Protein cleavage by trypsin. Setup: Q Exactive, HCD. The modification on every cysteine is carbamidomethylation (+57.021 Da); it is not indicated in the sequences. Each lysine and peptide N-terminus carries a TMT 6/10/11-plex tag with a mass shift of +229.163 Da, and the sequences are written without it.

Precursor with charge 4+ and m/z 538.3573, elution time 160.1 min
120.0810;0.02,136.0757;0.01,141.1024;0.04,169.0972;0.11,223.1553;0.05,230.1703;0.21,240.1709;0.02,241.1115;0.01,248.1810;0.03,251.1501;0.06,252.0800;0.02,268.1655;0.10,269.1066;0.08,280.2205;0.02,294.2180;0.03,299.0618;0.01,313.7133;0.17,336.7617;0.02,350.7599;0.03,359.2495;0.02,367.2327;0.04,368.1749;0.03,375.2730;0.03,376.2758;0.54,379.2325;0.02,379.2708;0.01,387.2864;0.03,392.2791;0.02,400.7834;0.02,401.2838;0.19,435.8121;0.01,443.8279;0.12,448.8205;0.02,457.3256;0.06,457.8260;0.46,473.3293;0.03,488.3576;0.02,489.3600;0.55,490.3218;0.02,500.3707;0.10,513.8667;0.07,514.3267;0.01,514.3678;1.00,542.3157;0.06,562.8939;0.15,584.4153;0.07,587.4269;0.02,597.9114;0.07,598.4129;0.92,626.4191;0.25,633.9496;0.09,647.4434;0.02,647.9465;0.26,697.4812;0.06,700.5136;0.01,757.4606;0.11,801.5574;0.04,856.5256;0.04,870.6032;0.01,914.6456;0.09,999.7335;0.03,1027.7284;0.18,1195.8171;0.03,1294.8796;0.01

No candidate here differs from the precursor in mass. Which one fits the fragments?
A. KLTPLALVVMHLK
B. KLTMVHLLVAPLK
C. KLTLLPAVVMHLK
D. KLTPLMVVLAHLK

Choice C, KLTLLPAVVMHLK.

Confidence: 0.99
Peak identities: 141.1024 [int PA-CO], 169.0972 [int PA], 223.1553 [int HL-CO], 230.1703 [whole tag], 241.1115 [int MH-CO], 251.1501 [int HL], 268.1655 [int PAV], 269.1066 [int MH], 294.2180 [b_1^2+], 313.7133 [y_3^2+], 350.7599 [b_2^2+], 359.2495 [y_1-NH3], 367.2327 [int PAVV], 368.1749 [int VMH], 376.2758 [y_1], 379.2325 [y_4^2+], 392.2791 [b_3-H2O^2+], 401.2838 [b_3^2+], 448.8205 [b_4-H2O^2+], 457.8260 [b_4^2+], 489.3600 [y_2], 514.3678 [b_5^2+], 562.8939 [b_6^2+], 587.4269 [b_1], 598.4129 [b_7^2+], 626.4191 [y_3], 647.9465 [b_8^2+], 697.4812 [b_9^2+], 700.5136 [b_2], 757.4606 [y_4], 801.5574 [b_3], 856.5256 [y_5], 914.6456 [b_4], 999.7335 [a_5], 1027.7284 [b_5], 1195.8171 [b_7], 1294.8796 [b_8]